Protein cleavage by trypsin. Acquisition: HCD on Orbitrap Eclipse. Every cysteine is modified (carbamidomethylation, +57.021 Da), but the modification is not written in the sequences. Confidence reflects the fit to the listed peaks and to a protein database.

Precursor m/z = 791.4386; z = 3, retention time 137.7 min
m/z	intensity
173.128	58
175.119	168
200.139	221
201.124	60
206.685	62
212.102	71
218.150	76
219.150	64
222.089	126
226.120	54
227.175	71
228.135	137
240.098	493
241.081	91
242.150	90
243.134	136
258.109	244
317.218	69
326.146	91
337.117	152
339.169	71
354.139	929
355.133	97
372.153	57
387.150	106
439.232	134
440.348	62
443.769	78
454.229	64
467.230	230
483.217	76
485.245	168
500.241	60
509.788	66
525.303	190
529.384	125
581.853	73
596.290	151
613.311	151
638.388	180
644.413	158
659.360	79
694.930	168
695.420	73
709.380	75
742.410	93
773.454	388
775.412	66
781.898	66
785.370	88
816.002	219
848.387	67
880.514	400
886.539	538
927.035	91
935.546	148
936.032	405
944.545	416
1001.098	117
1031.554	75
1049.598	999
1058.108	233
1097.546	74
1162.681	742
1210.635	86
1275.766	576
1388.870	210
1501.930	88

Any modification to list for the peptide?
No, there is none to report.

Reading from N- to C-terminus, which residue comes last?
R (arginine).

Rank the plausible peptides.
EQNLQEELLLLYIEDLLKR (prob. 0.99)

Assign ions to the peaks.
175.119 y(1); 529.384 y(4); 644.413 y(5); 773.454 y(6); 886.539 y(7); 443.769 y(7)++; 1049.598 y(8); 525.303 y(8)++; 1162.681 y(9); 581.853 y(9)++; 1275.766 y(10); 638.388 y(10)++; 1388.870 y(11); 694.930 y(11)++; 1501.930 y(12); 816.002 y(13)++; 880.514 y(14)++; 944.545 y(15)++; 1001.098 y(16)++; 1058.108 y(17)++; 258.109 b(2); 372.153 b(3); 1097.546 b(9); 1210.635 b(10); 200.139 y(3)-NH3++; 935.546 y(15)-H2O++; 936.032 y(15)-NH3++; 240.098 b(2)-H2O; 241.081 b(2)-NH3; 354.139 b(3)-H2O; 467.230 b(4)-H2O; 227.175 int LL; 228.135 int NL; 242.150 int LQ; 243.134 int EL; 387.150 int QEE

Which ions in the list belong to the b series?
b2, b3, b9 and b10.

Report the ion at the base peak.
m/z: 1049.598 | Ion: y(8) | Description: the last 8 residues (YIEDLLKR), charge 1+

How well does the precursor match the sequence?
Error in ppm: -2.5 (calculated m/z 791.4406).